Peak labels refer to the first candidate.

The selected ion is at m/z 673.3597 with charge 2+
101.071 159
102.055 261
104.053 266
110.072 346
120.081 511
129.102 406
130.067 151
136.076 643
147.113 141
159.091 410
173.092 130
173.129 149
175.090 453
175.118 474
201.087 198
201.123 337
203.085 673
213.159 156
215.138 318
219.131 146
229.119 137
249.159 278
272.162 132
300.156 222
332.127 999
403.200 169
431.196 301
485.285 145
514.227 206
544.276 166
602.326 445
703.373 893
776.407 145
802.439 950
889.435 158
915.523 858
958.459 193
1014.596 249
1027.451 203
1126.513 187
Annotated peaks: [(175.118, "y(1)+ +R"), (602.326, "y(5)+"), (703.373, "y(6)+ +T"), (802.439, "y(7)+ +V"), (915.523, "y(8)+ +L"), (1014.596, "y(9)+ +V"), (203.085, "b(2)+ +MA"), (332.127, "b(3)+ +E"), (431.196, "b(4)+ +V"), (544.276, "b(5)+ +L"), (175.090, "a(2)+"), (403.200, "a(4)+"), (173.092, "internal-AE-CO"), (173.129, "internal-VT-CO"), (201.087, "internal-AE"), (201.123, "internal-VT"), (213.159, "internal-VL"), (229.119, "internal-EV"), (300.156, "internal-AEV"), (101.071, "immonium Q"), (102.055, "immonium E"), (104.053, "immonium M")]
Proposed sequence: MAEVLVTGEQLR
Posterior probability: 0.99
Mods: none | Calculated monoisotopic mass: 1344.7071 Da | Explained intensity: 65% | Source protein: DEP domain-containing mTOR-interacting protein (DEPTOR, Q8TB45) | Protein positions: 30-41 | Precursor neutral mass: 1344.705 Da | Stretches of unproven order: M1-A2, G8-L11

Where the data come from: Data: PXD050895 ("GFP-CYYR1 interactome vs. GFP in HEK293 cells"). The sample is from Homo sapiens. The study asks which proteins interact with the previously uncharacterised protein CYYR1. HEK293 cells were transfected with GFP-CYYR1 or GFP alone, and lysates were purified on GFP-Trap resin and compared by label-free quantitative proteomics, with five biological replicates per condition. Experimental condition: strain: HEK293; material: cell lysate; extract: GFP-Trap affinity pull-down. Proteolysis was carried out with trypsin. MS instrument: Q Exactive HF-X | fragmentation: HCD.